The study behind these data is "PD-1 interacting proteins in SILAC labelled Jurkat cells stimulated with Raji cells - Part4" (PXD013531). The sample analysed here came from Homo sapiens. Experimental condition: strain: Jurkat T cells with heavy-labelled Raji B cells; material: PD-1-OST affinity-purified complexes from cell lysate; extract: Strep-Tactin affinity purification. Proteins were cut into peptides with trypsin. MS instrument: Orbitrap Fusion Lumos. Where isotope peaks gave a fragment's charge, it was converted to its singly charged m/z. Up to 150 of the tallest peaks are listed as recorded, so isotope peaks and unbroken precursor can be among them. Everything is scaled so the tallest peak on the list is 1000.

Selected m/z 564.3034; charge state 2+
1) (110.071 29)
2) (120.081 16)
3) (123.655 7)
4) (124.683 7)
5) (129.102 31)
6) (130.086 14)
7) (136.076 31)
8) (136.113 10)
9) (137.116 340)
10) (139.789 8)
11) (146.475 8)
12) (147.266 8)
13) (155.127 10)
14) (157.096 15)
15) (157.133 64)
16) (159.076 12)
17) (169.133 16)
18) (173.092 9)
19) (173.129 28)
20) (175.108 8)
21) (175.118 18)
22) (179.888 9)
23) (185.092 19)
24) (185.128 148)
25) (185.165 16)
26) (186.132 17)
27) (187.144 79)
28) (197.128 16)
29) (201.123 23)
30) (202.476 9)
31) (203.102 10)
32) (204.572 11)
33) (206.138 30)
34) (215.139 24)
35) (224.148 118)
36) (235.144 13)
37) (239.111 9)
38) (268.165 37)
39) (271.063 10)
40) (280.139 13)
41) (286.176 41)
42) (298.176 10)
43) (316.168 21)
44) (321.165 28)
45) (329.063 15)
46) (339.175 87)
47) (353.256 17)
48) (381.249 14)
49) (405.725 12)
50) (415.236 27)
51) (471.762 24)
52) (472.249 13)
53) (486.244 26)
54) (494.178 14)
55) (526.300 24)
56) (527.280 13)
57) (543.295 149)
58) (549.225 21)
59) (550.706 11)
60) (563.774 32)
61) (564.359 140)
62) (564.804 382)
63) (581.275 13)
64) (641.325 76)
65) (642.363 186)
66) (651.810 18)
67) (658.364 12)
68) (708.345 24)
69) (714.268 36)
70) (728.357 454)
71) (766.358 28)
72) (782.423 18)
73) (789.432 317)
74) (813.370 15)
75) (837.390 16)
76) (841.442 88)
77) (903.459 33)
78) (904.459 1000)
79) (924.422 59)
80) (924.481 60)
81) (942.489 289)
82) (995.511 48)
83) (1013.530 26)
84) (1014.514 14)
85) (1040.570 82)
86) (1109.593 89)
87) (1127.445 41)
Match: SK[+8.0142]DFVQVMR[+10.0083] - secure
Intensity explained: 42%; Bond coverage: 8 of 8; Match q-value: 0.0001; Organism: Homo sapiens; Stretches of unproven order: none
Interpreted peaks:
mz,ion
904.459,y7
789.432,y6
642.363,y5
543.295,y4
185.128,y1
224.148,b2
339.175,b3
1040.570,y8
206.138,b2-H2O
321.165,b3-H2O
415.236,y3
486.244,b4
316.168,y2
186.132,y1 13C
120.081,immonium F
472.249,b8^2